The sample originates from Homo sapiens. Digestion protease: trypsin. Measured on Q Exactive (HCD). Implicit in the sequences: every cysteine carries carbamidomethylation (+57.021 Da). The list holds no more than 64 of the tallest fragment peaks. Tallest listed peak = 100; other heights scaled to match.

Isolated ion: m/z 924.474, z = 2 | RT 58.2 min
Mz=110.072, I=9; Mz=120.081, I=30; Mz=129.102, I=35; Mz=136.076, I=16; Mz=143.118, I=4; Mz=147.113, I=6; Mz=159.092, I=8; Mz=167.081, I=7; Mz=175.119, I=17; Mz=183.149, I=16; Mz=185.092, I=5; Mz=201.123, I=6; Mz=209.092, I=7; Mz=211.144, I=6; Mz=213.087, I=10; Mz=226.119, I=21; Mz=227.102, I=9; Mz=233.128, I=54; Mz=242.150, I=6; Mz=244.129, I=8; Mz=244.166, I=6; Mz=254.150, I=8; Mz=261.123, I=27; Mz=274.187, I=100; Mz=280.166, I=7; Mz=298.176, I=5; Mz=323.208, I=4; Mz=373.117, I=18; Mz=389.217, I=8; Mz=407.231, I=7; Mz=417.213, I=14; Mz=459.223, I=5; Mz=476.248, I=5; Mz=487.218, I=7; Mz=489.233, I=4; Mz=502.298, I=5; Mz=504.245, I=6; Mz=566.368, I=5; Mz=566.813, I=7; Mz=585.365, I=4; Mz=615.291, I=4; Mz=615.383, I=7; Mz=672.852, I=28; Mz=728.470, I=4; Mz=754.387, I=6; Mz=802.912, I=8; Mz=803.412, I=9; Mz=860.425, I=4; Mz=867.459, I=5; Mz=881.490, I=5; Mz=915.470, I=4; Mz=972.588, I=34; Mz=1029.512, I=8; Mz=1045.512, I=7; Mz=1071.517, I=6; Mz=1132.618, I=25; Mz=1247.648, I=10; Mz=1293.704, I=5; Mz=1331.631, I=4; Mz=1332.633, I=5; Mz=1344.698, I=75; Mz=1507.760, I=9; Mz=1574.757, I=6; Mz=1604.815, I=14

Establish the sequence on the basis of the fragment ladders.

Precursor at m/z 924.474 and 2+, hence neutral mass 1846.933 Da.

The y ions, taken from the C-terminus, build up from water plus a proton (19.018):
y1 175.119: +156.101 = R
y2 274.187: +99.068 = V
y3 389.217: +115.030 = D
y4 502.298: +113.081 = L/I
y5 615.383: +113.085 = L/I
y6 728.470: +113.087 = L/I
y8 972.588: +244.118 = a gap that may be F + P, or L/I + M (this step gives no order)
y9 1132.618: +160.030 = C(+57.02)
y10 1247.648: +115.030 = D
y11 1344.698: +97.050 = P
y12 1507.760: +163.062 = Y
y13 1604.815: +97.055 = P
Difference between MH+ and the last y ion: 243.13 = a gap that may be D + K, or R + S (this step gives no order)

Take a proton (1.007) as the start and read the b series from the N-terminus:
b2 244.129: +243.122 = a gap that may be D + K, or R + S (this step gives no order)
b4 504.245: +260.116 = a gap that may be L/I + M(+15.99), or P + Y (this step gives no order)
b(n) 1574.757: +1070.512 = a gap of unknown composition
Remainder from the last b ion to MH+ minus water: 255.17 = a gap that may be R + V (this step gives no order)

What the steps support is <gap 243.122>PYPDC<gap 244.118>LLLDVR; they leave the rest open. L is written for L/I.

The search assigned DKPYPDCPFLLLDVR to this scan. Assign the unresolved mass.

Gap 243.122 -> DK (243.122)
Gap 244.118 -> PF (244.121)
The peptide's calculated mass is 1846.929 Da.

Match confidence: confident, 99%
Peak labels: 274.187 = y2 | 1344.698 = y11 | 233.128 = internal PY-CO | 972.588 = y8 | 120.081 = immonium F | 672.852 = y11++ | 261.123 = internal PY | 1132.618 = y9 | 226.119 = b2-H2O | 373.117 = internal PDC | 175.119 = y1 | 136.076 = immonium Y | 1604.815 = y13 | 213.087 = internal PD | 1247.648 = y10 | 1507.760 = y12 | 227.102 = b2-NH3 | 803.412 = y13++ isotope | 389.217 = y3 | 802.912 = y13++ | 244.129 = b2 | 615.383 = y5 | 487.218 = b4-NH3 | 566.813 = y9++ | 1574.757 = b13 | 504.245 = b4 | 754.387 = y12++ | 502.298 = y4 | 476.248 = a4 | 185.092 = internal PD-CO | 915.470 = p-H2O++ | 728.470 = y6